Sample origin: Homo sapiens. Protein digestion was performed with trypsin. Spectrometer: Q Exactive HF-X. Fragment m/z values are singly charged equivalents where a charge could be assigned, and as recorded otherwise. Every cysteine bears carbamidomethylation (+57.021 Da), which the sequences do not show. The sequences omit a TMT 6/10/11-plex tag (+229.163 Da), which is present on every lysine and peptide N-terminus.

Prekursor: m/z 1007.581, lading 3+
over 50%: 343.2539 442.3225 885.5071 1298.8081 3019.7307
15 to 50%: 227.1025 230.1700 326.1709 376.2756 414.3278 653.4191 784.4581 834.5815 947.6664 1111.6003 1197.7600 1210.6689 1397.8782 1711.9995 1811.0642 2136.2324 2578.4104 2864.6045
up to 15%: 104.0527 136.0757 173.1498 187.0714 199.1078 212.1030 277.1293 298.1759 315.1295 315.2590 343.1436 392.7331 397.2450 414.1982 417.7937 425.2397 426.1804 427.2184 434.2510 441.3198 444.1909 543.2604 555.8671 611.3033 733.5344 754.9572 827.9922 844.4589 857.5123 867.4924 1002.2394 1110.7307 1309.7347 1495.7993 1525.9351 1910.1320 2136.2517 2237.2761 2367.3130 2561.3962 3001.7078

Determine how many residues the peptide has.
21 residues long.

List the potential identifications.
LVPNMTPEVVGEQVTSYLTKK [very strong, 99%]

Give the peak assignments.
- Imm-M, 104.0527
- Imm-Y, 136.0757
- int(GE), 187.0714
- int(TP), 199.1078
- int(PN), 212.1030
- int(PE), 227.1025
- tag ion, 230.1700
- int(GEQ), 315.1295
- a1, 315.2590
- int(PEV), 326.1709
- int(PNM), 343.1436
- b1, 343.2539
- y1, 376.2756
- int(VGEQ), 414.1982
- a2, 414.3278
- y3^2, 417.7937
- int(PEVV), 425.2397
- int(TPEV), 427.2184
- b2, 442.3225
- int(PNMT), 444.1909
- y5^2, 555.8671
- int(PEVVGE), 611.3033
- b4, 653.4191
- y2, 733.5344
- y9-NH3^2, 754.9572
- b5, 784.4581
- y10^2, 827.9922
- y3, 834.5815
- a6, 857.5123
- b6-H2O, 867.4924
- b6, 885.5071
- y4, 947.6664
- y5, 1110.7307
- b8, 1111.6003
- y6, 1197.7600
- b9, 1210.6689
- y7, 1298.8081
- b10, 1309.7347
- y8, 1397.8782
- b12, 1495.7993
- y9, 1525.9351
- y11, 1711.9995
- y12, 1811.0642
- y13, 1910.1320
- y15, 2136.2324
- y16, 2237.2761
- y19-H2O, 2561.3962

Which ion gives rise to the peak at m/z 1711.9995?
It is y11 at m/z 1711.9995: the last 11 residues (GEQVTSYLTKK), charge 1+.

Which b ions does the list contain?
b1, b2, b4, b5, b6, b8, b9, b10 and b12.

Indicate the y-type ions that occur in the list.
y1, y2, y3, y4, y5, y6, y7, y8, y9, y10, y11, y12, y13, y15 and y16.

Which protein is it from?
Cytosolic non-specific dipeptidase (CNDP2, Q96KP4), residues 344 to 364.